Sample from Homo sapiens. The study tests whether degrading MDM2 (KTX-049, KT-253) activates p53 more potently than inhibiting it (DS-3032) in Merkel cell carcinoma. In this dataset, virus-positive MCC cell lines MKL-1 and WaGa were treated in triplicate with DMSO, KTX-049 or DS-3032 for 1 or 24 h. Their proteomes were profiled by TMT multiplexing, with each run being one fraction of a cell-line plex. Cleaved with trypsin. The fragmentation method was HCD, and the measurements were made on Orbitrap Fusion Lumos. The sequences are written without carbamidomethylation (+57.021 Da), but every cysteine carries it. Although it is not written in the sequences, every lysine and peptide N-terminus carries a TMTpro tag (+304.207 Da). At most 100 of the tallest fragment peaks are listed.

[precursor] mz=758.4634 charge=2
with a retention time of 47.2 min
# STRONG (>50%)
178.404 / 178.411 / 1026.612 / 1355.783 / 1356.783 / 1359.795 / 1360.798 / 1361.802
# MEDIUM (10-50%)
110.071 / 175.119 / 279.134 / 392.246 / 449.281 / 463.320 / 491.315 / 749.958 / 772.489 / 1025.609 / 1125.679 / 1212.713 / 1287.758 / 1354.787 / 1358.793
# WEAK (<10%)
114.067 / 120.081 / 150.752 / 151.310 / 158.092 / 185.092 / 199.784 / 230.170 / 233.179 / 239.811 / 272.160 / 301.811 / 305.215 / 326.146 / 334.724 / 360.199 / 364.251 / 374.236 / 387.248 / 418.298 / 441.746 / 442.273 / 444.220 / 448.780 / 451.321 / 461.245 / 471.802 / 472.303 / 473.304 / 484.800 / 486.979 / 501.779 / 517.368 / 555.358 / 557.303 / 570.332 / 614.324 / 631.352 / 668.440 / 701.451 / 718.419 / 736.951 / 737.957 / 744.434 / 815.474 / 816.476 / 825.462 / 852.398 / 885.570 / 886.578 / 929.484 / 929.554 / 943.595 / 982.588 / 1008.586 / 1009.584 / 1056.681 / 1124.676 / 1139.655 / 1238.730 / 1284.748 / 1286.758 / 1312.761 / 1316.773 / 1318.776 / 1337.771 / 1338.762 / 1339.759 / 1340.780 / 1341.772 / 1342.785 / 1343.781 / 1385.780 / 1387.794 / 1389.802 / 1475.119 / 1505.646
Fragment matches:
* 175.119 = y1 +R
* 360.199 = y3 +GQ
* 461.245 = y4 +T
* 631.352 = y6 +GL
* 744.434 = y7 +I
* 815.474 = y8 +A
* 1025.609 = y10 +PL
* 1124.676 = y11 +V
* 392.246 = b1 +S
* 491.315 = b2 +V
* 701.451 = b4 +PL
* 772.489 = b5 +A
* 885.570 = b6 +I
* 158.092 = y1-NH3
* 444.220 = y4-NH3
* 557.303 = y5-NH3
* 614.324 = y6-NH3
* 1008.586 = y10-NH3
* 473.304 = b2-H2O
* 364.251 = a1
* 463.320 = a2
* 305.215 = intact tag
Proposed peptide: SVPLAIGLTGQR (0.99)
Modified residues: only the fixed ones | Precursor error: +1.1 ppm | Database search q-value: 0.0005 | Precursor neutral mass: 1514.912 Da | Specificity: one end was not made by the enzyme | Order not fixed by the main ion series: P3-L4, G7-L8, G10-Q11